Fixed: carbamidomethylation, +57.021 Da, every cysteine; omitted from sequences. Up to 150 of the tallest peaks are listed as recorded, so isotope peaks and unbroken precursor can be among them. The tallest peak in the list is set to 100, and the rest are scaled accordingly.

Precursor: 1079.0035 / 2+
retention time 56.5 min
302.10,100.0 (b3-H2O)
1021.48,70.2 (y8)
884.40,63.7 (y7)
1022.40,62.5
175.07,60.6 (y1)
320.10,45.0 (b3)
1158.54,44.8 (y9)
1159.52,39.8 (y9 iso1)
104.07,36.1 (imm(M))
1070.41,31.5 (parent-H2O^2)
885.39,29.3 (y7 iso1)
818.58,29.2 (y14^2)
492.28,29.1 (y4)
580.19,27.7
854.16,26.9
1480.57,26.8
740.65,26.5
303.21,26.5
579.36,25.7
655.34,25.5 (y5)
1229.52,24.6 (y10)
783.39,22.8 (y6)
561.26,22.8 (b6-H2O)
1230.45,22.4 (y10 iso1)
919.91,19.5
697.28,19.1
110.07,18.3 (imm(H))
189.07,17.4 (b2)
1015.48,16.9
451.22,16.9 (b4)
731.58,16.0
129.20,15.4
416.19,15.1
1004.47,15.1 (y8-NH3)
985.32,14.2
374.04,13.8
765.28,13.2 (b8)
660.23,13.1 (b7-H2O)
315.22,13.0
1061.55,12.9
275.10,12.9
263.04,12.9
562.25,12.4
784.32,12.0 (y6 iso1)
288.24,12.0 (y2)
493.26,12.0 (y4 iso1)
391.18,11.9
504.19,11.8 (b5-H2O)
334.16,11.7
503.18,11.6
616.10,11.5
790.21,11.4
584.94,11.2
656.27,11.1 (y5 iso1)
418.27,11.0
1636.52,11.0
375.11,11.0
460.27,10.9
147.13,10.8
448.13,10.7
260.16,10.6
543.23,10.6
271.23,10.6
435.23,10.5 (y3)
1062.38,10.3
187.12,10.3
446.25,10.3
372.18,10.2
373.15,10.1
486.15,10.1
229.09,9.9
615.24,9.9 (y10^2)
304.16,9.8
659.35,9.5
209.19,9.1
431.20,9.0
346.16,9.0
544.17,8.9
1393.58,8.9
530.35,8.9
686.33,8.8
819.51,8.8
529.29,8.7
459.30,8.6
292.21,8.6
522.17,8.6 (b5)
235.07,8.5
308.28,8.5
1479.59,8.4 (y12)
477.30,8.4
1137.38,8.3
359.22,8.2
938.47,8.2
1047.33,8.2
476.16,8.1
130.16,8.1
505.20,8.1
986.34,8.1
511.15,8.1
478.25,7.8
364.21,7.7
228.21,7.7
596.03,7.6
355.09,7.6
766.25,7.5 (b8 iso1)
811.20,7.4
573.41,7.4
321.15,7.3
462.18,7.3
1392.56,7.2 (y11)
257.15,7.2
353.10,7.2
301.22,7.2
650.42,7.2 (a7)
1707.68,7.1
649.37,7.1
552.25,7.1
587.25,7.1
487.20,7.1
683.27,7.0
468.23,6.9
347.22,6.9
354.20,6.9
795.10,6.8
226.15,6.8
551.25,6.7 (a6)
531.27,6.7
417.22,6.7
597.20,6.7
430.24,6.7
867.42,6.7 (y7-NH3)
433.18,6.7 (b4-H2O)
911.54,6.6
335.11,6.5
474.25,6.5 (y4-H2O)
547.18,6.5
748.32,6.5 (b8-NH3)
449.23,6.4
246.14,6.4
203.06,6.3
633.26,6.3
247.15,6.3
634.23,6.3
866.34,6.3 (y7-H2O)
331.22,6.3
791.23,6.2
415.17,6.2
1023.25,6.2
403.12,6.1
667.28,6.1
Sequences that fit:
1. STMMAGVSYAHHTQYGFLR - 99%
Chemical formula: C95H141N27O27S2
Precursor mass error: -0.3 ppm
Order not shown by the fragments: S1-T2, G6-V7

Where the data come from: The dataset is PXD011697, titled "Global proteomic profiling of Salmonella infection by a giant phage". Sample species: Salmonella phage SPN3US. Conditions of this sample: material: cells; medium: M9CA medium with glucose. The digestion used trypsin. Analysis was carried out on Orbitrap Fusion Lumos. Fragments were measured at unit resolution, so match them within 0.5 m/z.